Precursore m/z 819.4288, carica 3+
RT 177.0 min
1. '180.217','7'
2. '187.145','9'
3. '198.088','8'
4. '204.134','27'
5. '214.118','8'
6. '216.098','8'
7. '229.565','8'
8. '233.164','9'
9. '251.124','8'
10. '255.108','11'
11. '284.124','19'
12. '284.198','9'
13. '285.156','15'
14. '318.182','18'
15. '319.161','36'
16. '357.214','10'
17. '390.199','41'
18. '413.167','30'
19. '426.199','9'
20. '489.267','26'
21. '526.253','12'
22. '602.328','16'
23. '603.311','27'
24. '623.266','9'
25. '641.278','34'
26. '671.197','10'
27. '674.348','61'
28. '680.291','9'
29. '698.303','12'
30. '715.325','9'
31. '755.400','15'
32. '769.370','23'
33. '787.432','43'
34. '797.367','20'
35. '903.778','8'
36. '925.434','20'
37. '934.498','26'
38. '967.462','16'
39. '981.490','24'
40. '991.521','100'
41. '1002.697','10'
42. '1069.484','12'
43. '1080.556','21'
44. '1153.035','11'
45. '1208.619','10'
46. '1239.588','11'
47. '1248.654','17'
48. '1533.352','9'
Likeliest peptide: LGIPGEELDGVQSGIGFLANVADGK
Reliability: almost certain, 99%
Alternative assignments: n/a
Formula: C108H174N28O37 | Monoisotopic mass: 2455.2595 Da | Mass error: +2.1 ppm | Neutral mass: 2455.265 Da | Order taken from the database: L1-I3, P4-G10, S13-I15, G24-K25
Matched peaks: [(204.134, "y2"), (319.161, "y3"), (390.199, "y4"), (489.267, "y5"), (603.311, "y6"), (674.348, "y7"), (787.432, "y8"), (934.498, "y9"), (991.521, "y10"), (1248.654, "y13"), (284.198, "b3"), (981.490, "b10"), (1080.556, "b11"), (1208.619, "b12"), (198.088, "int QS-H2O"), (214.118, "int NV"), (216.098, "int QS"), (284.124, "int PGE"), (285.156, "int GVQ"), (318.182, "int IGF"), (413.167, "int PGEE"), (526.253, "int PGEEL"), (641.278, "int PGEELD")]

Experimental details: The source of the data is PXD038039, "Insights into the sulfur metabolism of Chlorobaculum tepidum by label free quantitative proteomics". The sample was obtained from Chlorobaculum tepidum TLS. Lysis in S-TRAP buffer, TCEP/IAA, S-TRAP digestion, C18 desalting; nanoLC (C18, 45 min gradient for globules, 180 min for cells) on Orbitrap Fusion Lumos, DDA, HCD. The proteins underwent trypsin digestion. The experiment used HCD for fragmentation.